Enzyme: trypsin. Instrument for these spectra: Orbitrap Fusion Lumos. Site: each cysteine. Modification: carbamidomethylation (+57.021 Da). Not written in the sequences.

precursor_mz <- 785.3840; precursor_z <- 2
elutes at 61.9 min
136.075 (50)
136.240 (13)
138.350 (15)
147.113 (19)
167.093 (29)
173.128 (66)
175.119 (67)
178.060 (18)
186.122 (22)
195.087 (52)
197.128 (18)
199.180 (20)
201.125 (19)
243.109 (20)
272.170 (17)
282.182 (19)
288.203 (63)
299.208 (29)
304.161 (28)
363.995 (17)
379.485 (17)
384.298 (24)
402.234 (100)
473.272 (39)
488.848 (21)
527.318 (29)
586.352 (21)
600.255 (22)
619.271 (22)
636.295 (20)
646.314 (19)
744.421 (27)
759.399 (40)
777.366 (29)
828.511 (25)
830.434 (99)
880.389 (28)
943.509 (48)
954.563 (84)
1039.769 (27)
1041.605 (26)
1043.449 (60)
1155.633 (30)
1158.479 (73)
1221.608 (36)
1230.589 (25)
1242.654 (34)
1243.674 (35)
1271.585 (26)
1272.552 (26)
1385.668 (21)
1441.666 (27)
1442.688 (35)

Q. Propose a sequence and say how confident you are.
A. KGLIDYNFHCFR, almost certain, 99%

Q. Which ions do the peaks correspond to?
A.
y8	1158.48
y1	175.12
y7	1043.45
imm. Y	136.08
b5	527.32
b3	299.21
y6	880.39
y11	1441.67
b2	186.12
y4	619.27
b3-NH3	282.18

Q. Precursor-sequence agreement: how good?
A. The deviation from the calculated m/z of 785.3852 is -1.5 ppm.

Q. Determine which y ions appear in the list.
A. y1, y4, y6, y7, y8 and y11.

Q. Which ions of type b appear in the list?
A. b2, b3 and b5.

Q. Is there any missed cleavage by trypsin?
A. 1 left uncut: after K1.